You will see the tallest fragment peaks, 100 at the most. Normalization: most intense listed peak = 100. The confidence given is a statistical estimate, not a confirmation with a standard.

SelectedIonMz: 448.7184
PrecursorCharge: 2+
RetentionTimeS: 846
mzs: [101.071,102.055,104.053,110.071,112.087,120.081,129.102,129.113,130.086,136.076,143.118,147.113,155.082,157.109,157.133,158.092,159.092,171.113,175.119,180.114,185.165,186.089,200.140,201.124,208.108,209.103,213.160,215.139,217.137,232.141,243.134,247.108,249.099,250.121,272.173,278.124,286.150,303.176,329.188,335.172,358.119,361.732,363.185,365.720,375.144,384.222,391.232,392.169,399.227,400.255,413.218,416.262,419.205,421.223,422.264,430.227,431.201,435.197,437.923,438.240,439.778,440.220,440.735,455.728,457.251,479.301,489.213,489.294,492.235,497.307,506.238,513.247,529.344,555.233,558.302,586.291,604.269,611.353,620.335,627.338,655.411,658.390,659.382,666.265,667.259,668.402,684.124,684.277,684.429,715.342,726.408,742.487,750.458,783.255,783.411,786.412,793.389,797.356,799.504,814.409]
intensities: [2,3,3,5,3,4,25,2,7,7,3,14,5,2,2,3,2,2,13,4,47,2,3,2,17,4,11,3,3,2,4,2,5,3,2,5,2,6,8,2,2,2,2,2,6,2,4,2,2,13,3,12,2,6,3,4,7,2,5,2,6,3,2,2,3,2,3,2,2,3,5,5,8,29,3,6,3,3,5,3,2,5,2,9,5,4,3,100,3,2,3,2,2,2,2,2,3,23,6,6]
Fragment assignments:
m/z 175.119: y(1)
m/z 278.124: y(2)
m/z 392.169: y(3)
m/z 555.233: y(4)
m/z 684.277: y(5)
m/z 797.356: y(6)
m/z 213.160: b(2)
m/z 157.109: y(1)-H2O
m/z 158.092: y(1)-NH3
m/z 375.144: y(3)-NH3
m/z 666.265: y(5)-H2O
m/z 667.259: y(5)-NH3
m/z 185.165: a(2)
m/z 215.139: internal-IE-CO
m/z 243.134: internal-IE
m/z 102.055: Imm-E
m/z 112.087: Imm-R-NH3
m/z 129.113: Imm-R
m/z 136.076: Imm-Y
Peptide call: VIEYNCR
Est. probability: 99%
Competing matches: none found
Modifications: none | Monoisotopic mass: 895.4222 Da | Error: +0.1 ppm | From protein: Phosphoribosylamine--glycine ligase (purD, B2UN65) | Precursor neutral mass: 895.422 Da | Order not fixed by the main ion series: none

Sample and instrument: This sample is of Akkermansia muciniphila ATCC BAA-835 origin. Proteolytic enzyme: trypsin. MS/MS on Orbitrap Exploris 480, fragmentation by HCD.